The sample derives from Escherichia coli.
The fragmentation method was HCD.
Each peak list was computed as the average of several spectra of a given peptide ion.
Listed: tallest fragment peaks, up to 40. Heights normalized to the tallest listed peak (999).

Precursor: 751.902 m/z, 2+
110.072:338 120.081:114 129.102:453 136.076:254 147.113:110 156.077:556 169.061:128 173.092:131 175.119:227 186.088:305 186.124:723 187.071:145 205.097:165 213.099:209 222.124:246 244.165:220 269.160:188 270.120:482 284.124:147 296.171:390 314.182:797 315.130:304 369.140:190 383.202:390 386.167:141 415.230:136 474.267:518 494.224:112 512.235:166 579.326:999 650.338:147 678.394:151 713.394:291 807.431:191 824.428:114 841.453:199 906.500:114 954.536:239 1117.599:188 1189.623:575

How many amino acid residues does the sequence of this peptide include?
Its length is 15 residues.

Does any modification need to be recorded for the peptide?
None to report.

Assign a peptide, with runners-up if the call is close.
GKQPGEVEVPVIGGH
Conf.: 0.99

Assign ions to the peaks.
y1 at 156.077; y2 at 213.099; y3 at 270.120; y4 at 383.202; y6 at 579.326; y7 at 678.394; y8 at 807.431; y9 at 906.500; y12 at 1189.623; b2 at 186.124; b3 at 314.182; y13-H2O^2 at 650.338; b3-H2O at 296.171; int GE-H2O at 169.061; int GE at 187.071; int PGE at 284.124; int PGEVE at 512.235; immonium H at 110.072

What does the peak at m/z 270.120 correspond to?
m/z 270.120 is assigned as y3, that is, the last 3 residues (GGH), charge 1+.

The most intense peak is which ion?
The peak at m/z 579.326 is the ion y6, which here means the last 6 residues (PVIGGH), charge 1+.